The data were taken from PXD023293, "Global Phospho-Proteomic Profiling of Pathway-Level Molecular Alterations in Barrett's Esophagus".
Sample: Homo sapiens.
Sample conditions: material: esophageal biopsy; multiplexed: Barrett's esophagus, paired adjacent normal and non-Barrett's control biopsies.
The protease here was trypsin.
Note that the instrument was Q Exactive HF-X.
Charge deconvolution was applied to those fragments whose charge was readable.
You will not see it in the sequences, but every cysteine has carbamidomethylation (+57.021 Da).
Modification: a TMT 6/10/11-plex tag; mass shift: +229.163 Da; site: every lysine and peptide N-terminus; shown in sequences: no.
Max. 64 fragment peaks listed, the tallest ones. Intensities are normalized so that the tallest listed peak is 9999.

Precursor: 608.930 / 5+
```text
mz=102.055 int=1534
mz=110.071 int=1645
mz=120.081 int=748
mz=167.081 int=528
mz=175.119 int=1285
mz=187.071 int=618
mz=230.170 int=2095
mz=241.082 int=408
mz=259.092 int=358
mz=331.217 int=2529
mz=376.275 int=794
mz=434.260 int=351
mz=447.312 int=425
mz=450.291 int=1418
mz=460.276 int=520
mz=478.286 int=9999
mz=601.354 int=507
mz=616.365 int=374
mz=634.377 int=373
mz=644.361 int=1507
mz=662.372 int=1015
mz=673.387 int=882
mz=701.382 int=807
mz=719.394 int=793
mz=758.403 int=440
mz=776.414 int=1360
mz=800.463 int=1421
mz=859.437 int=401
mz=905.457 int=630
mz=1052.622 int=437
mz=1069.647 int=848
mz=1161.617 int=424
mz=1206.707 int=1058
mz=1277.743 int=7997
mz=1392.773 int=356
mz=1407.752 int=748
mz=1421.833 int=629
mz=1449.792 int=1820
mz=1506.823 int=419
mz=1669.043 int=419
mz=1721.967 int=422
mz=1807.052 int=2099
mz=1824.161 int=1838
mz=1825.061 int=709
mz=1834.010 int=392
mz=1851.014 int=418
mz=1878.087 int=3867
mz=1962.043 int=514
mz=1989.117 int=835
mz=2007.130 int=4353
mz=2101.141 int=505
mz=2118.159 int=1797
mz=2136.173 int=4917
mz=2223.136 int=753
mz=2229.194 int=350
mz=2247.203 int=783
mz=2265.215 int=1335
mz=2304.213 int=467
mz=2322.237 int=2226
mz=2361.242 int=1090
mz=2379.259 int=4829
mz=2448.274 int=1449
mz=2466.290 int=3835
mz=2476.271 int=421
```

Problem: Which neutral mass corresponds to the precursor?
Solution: 3039.614 Da, which is the difference m/z − 1.00728 multiplied by 5.

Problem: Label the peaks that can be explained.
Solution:
478.286  b2
1277.743  y11
2136.173  y17
2379.259  y20
2007.130  y16
1878.087  y15
2466.290  y21
331.217  b1
2322.237  y19
1807.052  y14
230.170  intact tag
1449.792  y13
2118.159  y17-H2O
110.071  imm H
102.055  imm E
644.361  b4-H2O
2448.274  y21-H2O
800.463  y7
450.291  a2
776.414  b6
2265.215  y18
175.119  y1
2361.242  y20-H2O
1206.707  y10
662.372  b4
1069.647  y9
1989.117  y16-H2O
701.382  b5-H2O
719.394  b5
2247.203  y18-H2O
120.081  imm F
905.457  b7
187.071  internal-GE
460.276  b2-H2O
601.354  internal-AKGD
2304.213  y19-H2O
758.403  b6-H2O
1052.622  y9-NH3
1161.617  y19(2+)
241.082  internal-EE-H2O
634.377  a4
259.092  internal-EE
1392.773  y12

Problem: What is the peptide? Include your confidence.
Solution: TFPSGGEEEAKGDAHLRPTSLVQR
ID confidence: 99%

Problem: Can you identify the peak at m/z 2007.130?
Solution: m/z 2007.130 represents y16, namely the last 16 residues (EAKGDAHLRPTSLVQR), charge 1+.

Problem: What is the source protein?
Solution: 182 kDa tankyrase-1-binding protein (TNKS1BP1, Q9C0C2), residues 403 to 426.